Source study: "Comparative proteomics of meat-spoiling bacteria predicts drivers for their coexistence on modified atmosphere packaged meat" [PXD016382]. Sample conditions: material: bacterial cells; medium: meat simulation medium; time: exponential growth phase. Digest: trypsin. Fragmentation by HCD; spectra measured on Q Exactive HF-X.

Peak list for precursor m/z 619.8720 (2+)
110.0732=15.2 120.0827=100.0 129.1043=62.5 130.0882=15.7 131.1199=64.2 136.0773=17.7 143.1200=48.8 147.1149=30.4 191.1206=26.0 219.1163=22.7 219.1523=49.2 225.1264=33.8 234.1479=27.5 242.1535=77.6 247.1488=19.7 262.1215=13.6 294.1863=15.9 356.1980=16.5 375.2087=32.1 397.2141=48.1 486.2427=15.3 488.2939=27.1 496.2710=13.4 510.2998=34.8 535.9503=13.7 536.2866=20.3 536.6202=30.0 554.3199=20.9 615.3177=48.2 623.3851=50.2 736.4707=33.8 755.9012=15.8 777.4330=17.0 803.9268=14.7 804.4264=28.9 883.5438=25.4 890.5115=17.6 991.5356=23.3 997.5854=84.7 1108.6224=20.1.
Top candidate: IQNFILLYSK
Estimated probability: 99%
Molecular formula: C60H95N13O15
Error: +18.1 ppm
Matched intensity: 61%
Bonds covered: 8 of 9
Protein's organism: Brochothrix thermosphacta
Residues whose order the peaks leave open: I1-Q2
Explained peaks: 147.1149 (y1) | 234.1479 (y2) | 397.2141 (y3) | 510.2998 (y4) | 623.3851 (y5) | 736.4707 (y6) | 883.5438 (y7) | 997.5854 (y8) | 242.1535 (b2) | 356.1980 (b3) | 129.1043 (y1-18) | 130.0882 (y1-17) | 1108.6224 (y9-17) | 554.3199 (y9-18^2+) | 225.1264 (b2-17) | 486.2427 (b4-17) | 262.1215 (int(NF)) | 375.2087 (int(NFI)) | 488.2939 (int(NFIL)) | 120.0827 (F immonium) | 136.0773 (Y immonium)